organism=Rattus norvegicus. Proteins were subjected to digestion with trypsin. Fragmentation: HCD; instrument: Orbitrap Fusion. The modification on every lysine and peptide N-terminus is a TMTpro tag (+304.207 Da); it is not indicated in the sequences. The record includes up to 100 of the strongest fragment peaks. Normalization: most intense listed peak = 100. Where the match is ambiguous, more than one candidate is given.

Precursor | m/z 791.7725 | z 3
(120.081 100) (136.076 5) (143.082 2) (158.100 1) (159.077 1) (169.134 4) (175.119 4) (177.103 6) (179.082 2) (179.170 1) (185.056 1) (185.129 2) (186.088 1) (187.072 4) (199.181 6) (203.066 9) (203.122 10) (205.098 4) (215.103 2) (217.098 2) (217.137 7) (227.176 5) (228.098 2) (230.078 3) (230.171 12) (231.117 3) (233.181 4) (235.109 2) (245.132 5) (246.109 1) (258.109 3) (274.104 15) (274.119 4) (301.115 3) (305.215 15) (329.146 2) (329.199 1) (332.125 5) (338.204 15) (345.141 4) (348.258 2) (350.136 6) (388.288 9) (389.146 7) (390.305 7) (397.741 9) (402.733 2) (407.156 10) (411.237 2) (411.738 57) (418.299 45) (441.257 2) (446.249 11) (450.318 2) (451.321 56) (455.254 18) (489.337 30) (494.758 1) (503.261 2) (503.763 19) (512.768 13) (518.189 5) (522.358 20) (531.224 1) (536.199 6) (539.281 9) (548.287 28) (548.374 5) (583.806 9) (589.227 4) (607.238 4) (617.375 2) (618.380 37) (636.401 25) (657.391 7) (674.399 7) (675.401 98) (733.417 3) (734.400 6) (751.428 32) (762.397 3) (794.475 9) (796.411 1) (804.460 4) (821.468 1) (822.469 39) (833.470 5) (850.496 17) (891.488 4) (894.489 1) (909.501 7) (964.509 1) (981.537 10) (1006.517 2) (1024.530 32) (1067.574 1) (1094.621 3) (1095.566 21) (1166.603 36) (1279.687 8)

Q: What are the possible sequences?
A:
- IAEGFSDAALIMVDNAK (confidence 99%)

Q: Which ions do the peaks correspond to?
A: imm(F) at 120.081, int(AA) at 143.082, int(EG-28) at 159.077, int(GF-28) at 177.103, int(SD-18) at 185.056, int(AL) at 185.129, int(NA) at 186.088, int(EG) at 187.072, int(LI-28) at 199.181, int(SD) at 203.066, int(MV-28) at 203.122, int(GF) at 205.098, int(VD) at 215.103, int(FS-18) at 217.098, int(IM-28) at 217.137, int(LI) at 227.176, int(DN) at 230.078, int(MV) at 231.117, int(FS) at 235.109, int(IM) at 245.132, int(AEG) at 258.109, int(SDA) at 274.104, int(DNA) at 301.115, cleaved tag at 305.215, int(VDN) at 329.146, int(FSD-18) at 332.125, int(SDAA) at 345.141, int(FSD) at 350.136, a1 at 390.305, int(GFSD) at 407.156, b1 at 418.299, y1 at 451.321, b2 at 489.337, y2 at 522.358, b3 at 618.380, y3 at 636.401, b4-18 at 657.391, b4 at 675.401, y4-18 at 733.417, y4-17 at 734.400, y4 at 751.428, a5 at 794.475, b5-18 at 804.460, b5 at 822.469, y5-17 at 833.470, y5 at 850.496, b6-18 at 891.488, b6 at 909.501, y6-17 at 964.509, y6 at 981.537, b7-18 at 1006.517, b7 at 1024.530, a8 at 1067.574, y7 at 1094.621, b8 at 1095.566, b9 at 1166.603, b10 at 1279.687

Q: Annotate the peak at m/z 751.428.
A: Peak at m/z 751.428, assigned y4: the last 4 residues (DNAK), charge 1+.

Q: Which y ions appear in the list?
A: y1, y2, y3, y4, y5, y6 and y7.

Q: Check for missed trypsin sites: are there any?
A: No.